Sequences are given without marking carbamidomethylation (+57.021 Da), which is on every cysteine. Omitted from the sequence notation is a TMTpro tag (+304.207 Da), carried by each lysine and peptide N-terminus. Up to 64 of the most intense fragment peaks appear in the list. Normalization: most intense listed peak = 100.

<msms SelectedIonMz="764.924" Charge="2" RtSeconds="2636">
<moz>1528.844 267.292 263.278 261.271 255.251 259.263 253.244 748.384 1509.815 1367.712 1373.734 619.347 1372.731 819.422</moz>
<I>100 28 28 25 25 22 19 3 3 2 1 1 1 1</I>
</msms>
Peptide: GQEEATGTK (90%)
Elemental formula: C52[13C]14H111N13[15N]4O23
Monoisotopic mass: 1527.8390 Da
Matched intensity: 40%
Protein match: Ubiquitin carboxyl-terminal hydrolase 8 (Usp8, G3H049)
Precursor neutral mass: 1527.833 Da
Peak identities:
619.35: b3
748.38: b4
819.42: b5
1528.84: precursor

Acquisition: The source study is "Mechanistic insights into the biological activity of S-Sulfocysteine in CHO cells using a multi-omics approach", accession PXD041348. The sample was prepared from Cricetulus griseus. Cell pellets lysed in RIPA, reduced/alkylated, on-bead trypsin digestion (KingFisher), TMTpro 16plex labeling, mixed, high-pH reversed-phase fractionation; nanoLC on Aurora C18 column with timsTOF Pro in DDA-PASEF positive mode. Conditions of this sample: run type: fraction series; strain: CHO-K1 GS; material: cells; extract: tryptic peptides, high pH reversed-phase fraction; fraction: fraction 1. Digestion was done with trypsin. Acquired on timsTOF Pro.